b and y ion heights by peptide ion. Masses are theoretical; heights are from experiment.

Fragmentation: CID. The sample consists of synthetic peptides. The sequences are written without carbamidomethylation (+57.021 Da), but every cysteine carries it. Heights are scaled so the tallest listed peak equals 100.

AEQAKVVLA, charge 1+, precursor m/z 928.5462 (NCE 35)
329.146:4.0(b3) 400.183:9.0(b4) 528.278:9.0(b5) 529.371:2.0(y5)
600.408:2.0(y6) 627.346:37.0(b6) 726.414:60.0(b7) 728.466:4.0(y7)
839.499:100.0(b8)

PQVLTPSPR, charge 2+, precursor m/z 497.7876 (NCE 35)
175.119:1.0(y1) 226.119:55.0(b2) 272.172:2.0(y2) 325.187:38.0(b3)
359.204:1.0(y3) 438.271:20.0(b4) 449.261:4.0(y8²⁺) 456.257:56.0(y4)
539.319:14.0(b5) 557.304:52.0(y5) 670.388:79.0(y6) 723.404:1.0(b7)
769.457:100.0(y7) 897.515:5.0(y8)

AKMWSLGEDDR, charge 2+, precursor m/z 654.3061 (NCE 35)
200.139:10.0(b2) 290.146:52.0(y2) 296.122:2.0(y5²⁺) 331.180:16.0(b3)
387.702:2.0(b7²⁺) 405.173:11.0(y3) 452.223:5.0(b8²⁺) 489.220:5.0(y8²⁺)
517.259:17.0(b4) 534.215:8.0(y4) 554.740:2.0(y9²⁺) 591.237:62.0(y5)
604.291:9.0(b5) 618.788:20.0(y10²⁺) 704.321:35.0(y6) 717.375:20.0(b6)
774.397:7.0(b7) 791.353:86.0(y7) 903.439:6.0(b8) 977.432:85.0(y8)
1018.466:62.0(b9) 1108.473:100.0(y9) 1133.493:16.0(b10)

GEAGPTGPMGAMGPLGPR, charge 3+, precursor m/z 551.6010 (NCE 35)
187.071:3.8(b2) 270.169:38.5(y5²⁺) 298.679:26.9(y6²⁺) 329.193:26.9(y3)
364.200:30.8(y7²⁺) 399.718:3.8(y8²⁺) 428.229:7.7(y9²⁺) 442.277:15.4(y4)
513.230:7.7(b6) 539.330:100.0(y5) 542.276:19.2(y11²⁺) 596.352:88.5(y6)
669.836:7.7(y14²⁺) 698.347:11.5(y15²⁺) 727.392:26.9(y7) 798.345:7.7(b9)
855.367:7.7(b10) 926.404:11.5(b11) 1057.444:7.7(b12) 1114.466:7.7(b13)

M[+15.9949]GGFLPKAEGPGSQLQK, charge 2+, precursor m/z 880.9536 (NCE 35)
262.086:3.1(b3) 388.255:4.1(y3) 409.154:8.2(b4) 472.246:2.1(y9²⁺)
502.747:1.0(b10²⁺) 507.764:1.0(y10²⁺) 516.314:3.1(y4) 522.238:12.4(b5)
571.812:2.1(y11²⁺) 603.346:4.1(y5) 619.291:3.1(b6) 620.338:17.5(y12²⁺)
623.300:1.0(b13²⁺) 660.367:3.1(y6) 676.880:5.2(y13²⁺) 687.330:5.2(b14²⁺)
743.872:4.1(b15²⁺) 747.386:4.1(b7) 750.414:6.2(y14²⁺) 757.420:9.3(y7)
778.925:10.3(y15²⁺) 807.901:13.4(b16²⁺) 814.442:33.0(y8) 818.423:15.5(b8)
943.484:12.4(y9) 947.466:18.6(b9) 1004.487:3.1(b10) 1014.521:22.7(y10)
1142.616:5.2(y11) 1158.561:1.0(b12) 1239.669:100.0(y12) 1245.593:3.1(b13)
1352.753:9.3(y13) 1373.652:5.2(b14) 1486.736:6.2(b15) 1499.822:2.1(y14)
1613.865:2.1(y16) 1614.794:4.1(b16)

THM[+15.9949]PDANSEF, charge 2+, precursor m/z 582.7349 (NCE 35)
166.086:5.0(y1) 239.114:3.0(b2) 295.129:9.0(y2) 382.161:10.0(y3)
386.149:9.0(b3) 392.158:3.0(b7²⁺) 435.674:18.0(b8²⁺) 483.202:26.0(b4)
496.204:12.0(y4) 500.195:100.0(b9²⁺) 532.211:3.0(y9²⁺) 567.241:11.0(y5)
598.229:8.0(b5) 669.266:21.0(b6) 682.268:1.0(y6) 779.321:6.0(y7)
783.309:32.0(b7) 870.341:29.0(b8) 926.356:3.0(y8) 999.384:40.0(b9)

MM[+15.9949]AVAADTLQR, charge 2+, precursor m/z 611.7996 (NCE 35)
279.083:20.0(b2) 303.178:5.0(y2) 350.120:26.0(b3) 416.262:4.0(y3)
449.189:30.0(b4) 517.309:12.0(y4) 520.226:13.0(b5) 546.279:12.0(y10²⁺)
591.263:9.0(b6) 632.336:23.0(y5) 703.373:43.0(y6) 706.290:9.0(b7)
774.410:100.0(y7) 807.338:1.0(b8) 873.479:27.0(y8) 920.422:3.0(b9)
944.516:61.0(y9) 1048.480:5.0(b10) 1091.551:2.0(y10)

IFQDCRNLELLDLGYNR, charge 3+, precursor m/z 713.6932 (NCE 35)
261.160:2.0(b2) 289.162:4.0(y2) 389.218:2.0(b3) 425.725:2.0(y7²⁺)
452.225:30.0(y3) 467.714:2.0(b7²⁺) 482.267:4.0(y8²⁺) 504.245:3.0(b4)
509.247:88.0(y4) 524.256:9.0(b8²⁺) 546.788:1.0(y9²⁺) 588.777:23.0(b9²⁺)
603.330:1.0(y10²⁺) 622.331:31.0(y5) 645.319:80.0(b10²⁺) 660.351:2.0(y11²⁺)
664.276:2.0(b5) 701.861:57.0(b11²⁺) 737.358:67.0(y6) 738.402:25.0(y12²⁺)
759.375:100.0(b12²⁺) 815.917:76.0(b13²⁺) 818.417:5.0(y13²⁺) 820.377:2.0(b6)
844.427:39.0(b14²⁺) 850.442:29.0(y7) 875.931:11.0(y14²⁺) 925.959:4.0(b15²⁺)
934.420:2.0(b7) 939.960:24.0(y15²⁺) 963.526:17.0(y8) 982.980:5.0(b16²⁺)
1013.494:3.0(y16²⁺) 1047.504:3.0(b8) 1092.568:6.0(y9) 1176.547:8.0(b9)
1289.631:3.0(b10)